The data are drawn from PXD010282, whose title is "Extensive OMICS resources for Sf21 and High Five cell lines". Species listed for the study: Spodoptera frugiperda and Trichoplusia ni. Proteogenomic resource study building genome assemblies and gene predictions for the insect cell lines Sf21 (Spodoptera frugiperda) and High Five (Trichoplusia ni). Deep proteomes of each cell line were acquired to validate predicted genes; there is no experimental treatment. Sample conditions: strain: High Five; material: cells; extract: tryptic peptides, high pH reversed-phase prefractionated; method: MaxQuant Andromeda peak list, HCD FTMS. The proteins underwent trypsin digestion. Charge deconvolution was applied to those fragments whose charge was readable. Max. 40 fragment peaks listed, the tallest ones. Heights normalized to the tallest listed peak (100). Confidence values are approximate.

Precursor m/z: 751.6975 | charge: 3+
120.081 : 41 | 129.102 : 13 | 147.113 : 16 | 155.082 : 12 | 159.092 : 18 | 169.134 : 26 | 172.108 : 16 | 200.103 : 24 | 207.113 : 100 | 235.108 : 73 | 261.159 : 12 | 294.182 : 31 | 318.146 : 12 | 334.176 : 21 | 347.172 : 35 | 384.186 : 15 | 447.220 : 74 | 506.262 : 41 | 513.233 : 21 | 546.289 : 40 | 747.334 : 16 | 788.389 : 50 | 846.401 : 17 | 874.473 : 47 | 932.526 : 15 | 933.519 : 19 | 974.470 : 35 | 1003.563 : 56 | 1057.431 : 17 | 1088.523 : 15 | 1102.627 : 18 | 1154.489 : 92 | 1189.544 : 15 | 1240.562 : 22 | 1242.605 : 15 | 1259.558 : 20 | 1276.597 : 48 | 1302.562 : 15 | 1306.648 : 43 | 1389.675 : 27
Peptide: SFVESGGTVLSTNWNQVGQDK - almost certain, 99%
Modifications: none; Calculated monoisotopic mass: 2252.0709 Da; Matched intensity: 50%; Bonds covered: 10 of 20; Source protein: Protein SGT1 homolog (LOC113502479, A0A7E5WGP1); Neutral mass: 2252.071 Da; Order not fixed by the main ion series: S1-F2, E4-V9, S11-T12, N15-Q16, G18-D20
Fragment ions:
120.081 : 41 "immonium F" | 129.102 : 13 "y1-H2O" | 147.113 : 16 "y1" | 155.082 : 12 "?" | 159.092 : 18 "immonium W" | 169.134 : 26 "?" | 172.108 : 16 "?" | 200.103 : 24 "?" | 207.113 : 100 "a2" | 235.108 : 73 "b2" | 261.159 : 12 "?" | 294.182 : 31 "?" | 318.146 : 12 "?" | 334.176 : 21 "b3" | 347.172 : 35 "?" | 384.186 : 15 "?" | 447.220 : 74 "y4" | 506.262 : 41 "?" | 513.233 : 21 "?" | 546.289 : 40 "y5" | 747.334 : 16 "b8-H2O" | 788.389 : 50 "y7" | 846.401 : 17 "b9-H2O" | 874.473 : 47 "?" | 932.526 : 15 "?" | 933.519 : 19 "?" | 974.470 : 35 "y8" | 1003.563 : 56 "?" | 1057.431 : 17 "?" | 1088.523 : 15 "y9" | 1102.627 : 18 "?" | 1154.489 : 92 "?" | 1189.544 : 15 "?" | 1240.562 : 22 "?" | 1242.605 : 15 "?" | 1259.558 : 20 "y11-NH3" | 1276.597 : 48 "y11" | 1302.562 : 15 "?" | 1306.648 : 43 "?" | 1389.675 : 27 "y12"